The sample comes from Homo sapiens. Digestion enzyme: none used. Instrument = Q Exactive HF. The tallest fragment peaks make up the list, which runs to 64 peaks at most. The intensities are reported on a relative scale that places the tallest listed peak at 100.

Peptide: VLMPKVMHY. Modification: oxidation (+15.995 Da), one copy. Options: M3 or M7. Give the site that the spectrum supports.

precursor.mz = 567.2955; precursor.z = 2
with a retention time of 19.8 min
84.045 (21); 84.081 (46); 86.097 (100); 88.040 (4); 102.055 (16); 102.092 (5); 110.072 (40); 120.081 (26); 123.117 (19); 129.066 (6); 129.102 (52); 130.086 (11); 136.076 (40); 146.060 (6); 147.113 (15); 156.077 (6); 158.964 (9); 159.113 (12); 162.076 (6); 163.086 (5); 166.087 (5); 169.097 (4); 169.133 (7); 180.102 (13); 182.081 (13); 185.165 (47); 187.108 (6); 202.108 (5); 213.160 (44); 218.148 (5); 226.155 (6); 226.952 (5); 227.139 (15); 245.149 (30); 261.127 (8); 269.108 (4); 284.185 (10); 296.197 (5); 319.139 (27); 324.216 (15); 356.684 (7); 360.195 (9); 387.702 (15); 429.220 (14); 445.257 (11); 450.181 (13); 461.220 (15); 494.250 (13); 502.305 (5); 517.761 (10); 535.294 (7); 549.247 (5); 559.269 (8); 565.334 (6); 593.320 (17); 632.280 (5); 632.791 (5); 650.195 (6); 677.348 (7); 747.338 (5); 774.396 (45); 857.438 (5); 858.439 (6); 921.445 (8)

The modification is placed on M3, which gives VLM[Oxidation]PKVMHY. Ion evidence (y6 2+ at 387.702, y3 at 450.181 and y6 at 774.396) fits M3, not M7.

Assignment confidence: 0.99
Identified fragments: immonium K-NH3 at 84.081 | immonium L/I at 86.097 | immonium H at 110.072 | immonium Y at 136.076 | y1 at 182.081 | a2 at 185.165 | b2 at 213.160 | int PK at 226.155 | int LM[Oxidation] at 261.127 | int MH at 269.108 | b3-CH4SO at 296.197 | y2 at 319.139 | b3 at 360.195 | y6 2+ at 387.702 | y7-CH4SO 2+ at 429.220 | y3 at 450.181 | y7 2+ at 461.220 | y8 2+ at 517.761 | precursor-CH4SO 2+ at 535.294 | y4 at 549.247 | int PKVMH at 593.320 | y5 at 677.348 | y6 at 774.396 | y7-CH4SO at 857.438